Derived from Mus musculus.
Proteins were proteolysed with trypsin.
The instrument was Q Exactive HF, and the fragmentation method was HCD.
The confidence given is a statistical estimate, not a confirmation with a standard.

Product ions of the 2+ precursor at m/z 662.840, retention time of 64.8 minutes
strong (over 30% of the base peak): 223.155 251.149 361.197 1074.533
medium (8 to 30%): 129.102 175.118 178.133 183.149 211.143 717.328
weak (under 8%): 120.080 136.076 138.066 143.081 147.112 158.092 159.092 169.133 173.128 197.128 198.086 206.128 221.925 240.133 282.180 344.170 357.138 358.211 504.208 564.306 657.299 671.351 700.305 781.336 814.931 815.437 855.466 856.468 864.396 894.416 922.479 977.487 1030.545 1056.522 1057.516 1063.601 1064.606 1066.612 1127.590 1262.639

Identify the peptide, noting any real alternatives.
HIPLFPGSDWR
Assignment confidence: very high, 99%
Other contenders: n/a

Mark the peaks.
[(120.080, "immonium F"), (158.092, "y1-17"), (159.092, "immonium W"), (175.118, "y1"), (183.149, "int. IP-28"), (211.143, "int. IP"), (223.155, "a2"), (251.149, "b2"), (344.170, "y2-17"), (357.138, "int. PGSD"), (358.211, "int. PLF"), (361.197, "y2"), (700.305, "y6-17"), (717.328, "y6"), (864.396, "y7"), (977.487, "y8"), (1056.522, "y9-18"), (1074.533, "y9")]